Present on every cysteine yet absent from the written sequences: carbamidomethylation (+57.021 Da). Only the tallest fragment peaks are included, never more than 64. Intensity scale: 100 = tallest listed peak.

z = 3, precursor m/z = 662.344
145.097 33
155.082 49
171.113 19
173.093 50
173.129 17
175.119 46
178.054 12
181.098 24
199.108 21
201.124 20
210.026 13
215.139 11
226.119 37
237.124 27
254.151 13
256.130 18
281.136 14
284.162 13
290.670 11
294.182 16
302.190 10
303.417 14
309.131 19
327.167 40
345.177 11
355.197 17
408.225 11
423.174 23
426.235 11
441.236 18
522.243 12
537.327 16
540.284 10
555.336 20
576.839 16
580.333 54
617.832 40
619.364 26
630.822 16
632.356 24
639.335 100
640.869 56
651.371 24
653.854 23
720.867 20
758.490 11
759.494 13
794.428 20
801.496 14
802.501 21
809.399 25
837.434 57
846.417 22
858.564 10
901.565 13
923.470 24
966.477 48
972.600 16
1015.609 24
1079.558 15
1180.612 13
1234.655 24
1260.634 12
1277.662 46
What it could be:
* ATATVTYPTIEGEAPK[Carbamyl]HR | 90%
Modifications: carbamylation on K16
Elemental formula: C86H137N25O29
Calculated mass: 1984.0014 Da
Matched intensity: 55%
Bonds covered: 11 of 17
Order not shown by the fragments: A1-T2, A3-T4, V5-T6, G12-E13, P15-H17
Fragment ions:
y1+: 175.12
y4+: 580.33
y4++: 290.67
y5+: 651.37
y7+: 837.43
y8+: 966.48
y9+: 1079.56
y9++: 540.28
y10+: 1180.61
y11+: 1277.66
y11++: 639.34
y12++: 720.87
b2+: 173.09
b4+: 345.18
y11-NH3+: 1260.63
y11-NH3++: 630.82
b2-H2O+: 155.08
b3-H2O+: 226.12
b4-H2O+: 327.17
b5-H2O+: 426.24
a2+: 145.10
internal PT-CO: 171.11
internal TV-CO: 173.13
internal PT-H2O: 181.10
internal PT: 199.11
internal TV: 201.12
internal TI: 215.14
internal PTIE: 441.24

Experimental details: Organism(s): Candidatus Nitrospira inopinata. The proteins had been digested by trypsin. Fragmentation was carried out by HCD, with Q Exactive HF as the instrument.